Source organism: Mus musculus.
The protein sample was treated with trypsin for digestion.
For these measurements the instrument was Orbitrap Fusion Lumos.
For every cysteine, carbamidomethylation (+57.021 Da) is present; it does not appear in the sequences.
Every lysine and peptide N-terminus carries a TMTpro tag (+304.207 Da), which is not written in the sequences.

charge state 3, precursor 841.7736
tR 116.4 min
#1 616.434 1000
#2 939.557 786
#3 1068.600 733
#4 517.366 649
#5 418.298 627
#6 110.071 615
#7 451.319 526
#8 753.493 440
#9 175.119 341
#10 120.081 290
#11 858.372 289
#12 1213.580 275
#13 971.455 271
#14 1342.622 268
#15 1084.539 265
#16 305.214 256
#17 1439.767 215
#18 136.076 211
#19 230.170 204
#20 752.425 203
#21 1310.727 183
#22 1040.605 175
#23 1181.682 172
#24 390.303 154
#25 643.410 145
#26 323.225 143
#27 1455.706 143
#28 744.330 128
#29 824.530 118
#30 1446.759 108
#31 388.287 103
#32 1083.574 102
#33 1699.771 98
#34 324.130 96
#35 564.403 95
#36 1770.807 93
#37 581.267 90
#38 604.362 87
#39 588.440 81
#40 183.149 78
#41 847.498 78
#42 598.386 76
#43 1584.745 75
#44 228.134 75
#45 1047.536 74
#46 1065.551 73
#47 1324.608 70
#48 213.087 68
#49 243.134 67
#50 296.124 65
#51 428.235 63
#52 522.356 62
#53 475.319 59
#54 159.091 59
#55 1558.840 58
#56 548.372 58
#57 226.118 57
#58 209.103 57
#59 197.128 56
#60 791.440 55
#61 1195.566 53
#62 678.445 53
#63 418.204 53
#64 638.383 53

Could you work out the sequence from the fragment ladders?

The precursor's neutral mass is 2522.299 Da, given m/z 841.7736 and charge 3+.

In the y series, reading runs from the C-terminus and begins at water plus a proton (19.018):
y1 175.119: +156.101 = R
y3 418.204: +243.085 = a gap (could be D + Q, or E + N, or G + W, in either order)
y4 581.267: +163.063 = Y
y5 744.330: +163.063 = Y
y6 858.372: +114.042 = N
y7 971.455: +113.083 = L/I
y8 1084.539: +113.084 = L/I
y9 1213.580: +129.041 = E
y10 1342.622: +129.042 = E
y11 1455.706: +113.084 = L/I
y12 1584.745: +129.039 = E
y13 1699.771: +115.026 = D
y14 1770.807: +71.036 = A
The whole peptide (MH+) lies 752.50 above the last y ion, matching a gap of unknown composition

b series (read from the N-terminus; start 1.007, a proton):
b1 418.298: +417.291 = L/I with the terminal +304.21
b2 517.366: +99.068 = V
b3 616.434: +99.068 = V
b4 753.493: +137.059 = H
b5 824.530: +71.037 = A
b6 939.557: +115.027 = D
b7 1068.600: +129.043 = E
b8 1181.682: +113.082 = L/I
b9 1310.727: +129.045 = E
b10 1439.767: +129.040 = E

Combined: LVVHADELEELLNYY<gap 243.085>R. These steps give only the mass of each gap. L stands for leucine or isoleucine, which have the same mass.

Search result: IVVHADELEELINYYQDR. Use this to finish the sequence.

QD weighs 243.086, for the gap of 243.085.
The whole peptide comes to 2522.298 Da, against 2522.299 measured.

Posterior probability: 99%
Peak identities:
- 110.071: imm H
- 136.076: imm Y
- 175.119: y1
- 209.103: internal HA
- 228.134: internal IN
- 243.134: internal EL
- 305.214: whole tag
- 324.130: internal HAD
- 390.303: a1
- 418.204: y3
- 418.298: b1
- 517.366: b2
- 581.267: y4
- 588.440: a3
- 616.434: b3
- 744.330: y5
- 753.493: b4
- 824.530: b5
- 858.372: y6
- 939.557: b6
- 971.455: y7
- 1040.605: a7
- 1068.600: b7
- 1084.539: y8
- 1181.682: b8
- 1195.566: y9-H2O
- 1213.580: y9
- 1310.727: b9
- 1324.608: y10-H2O
- 1342.622: y10
- 1439.767: b10
- 1455.706: y11
- 1584.745: y12
- 1699.771: y13
- 1770.807: y14